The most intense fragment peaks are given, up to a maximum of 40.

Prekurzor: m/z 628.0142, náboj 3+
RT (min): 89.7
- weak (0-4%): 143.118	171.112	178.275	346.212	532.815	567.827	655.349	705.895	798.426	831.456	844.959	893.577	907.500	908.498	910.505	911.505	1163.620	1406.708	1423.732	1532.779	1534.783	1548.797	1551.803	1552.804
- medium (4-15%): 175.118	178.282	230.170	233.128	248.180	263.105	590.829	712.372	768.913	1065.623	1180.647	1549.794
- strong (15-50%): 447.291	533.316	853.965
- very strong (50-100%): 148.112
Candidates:
1) LNRQNQIVVDEIRER - 45%
Observed mass: 1881.021 Da
Interpreted peaks:
533.32 b9 2+
175.12 y1
590.83 b10 2+
1180.65 b10
1065.62 b9
655.35 b11 2+
1163.62 b10-NH3

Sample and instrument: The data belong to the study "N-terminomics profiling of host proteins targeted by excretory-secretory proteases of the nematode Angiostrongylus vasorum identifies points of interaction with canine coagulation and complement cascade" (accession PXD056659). Organisms in this study: Canis lupus familiaris and Angiostrongylus vasorum. Conditions of this sample: material: serum; health: healthy; tmt channels: Angiostrongylus vasorum ESP-treated and PBS control, 5 dogs each; extract: post-polymer N-terminal peptides (TAILS). The enzyme used for digestion was trypsin. Tandem mass spectra were obtained on Orbitrap Fusion Lumos by means of HCD fragmentation.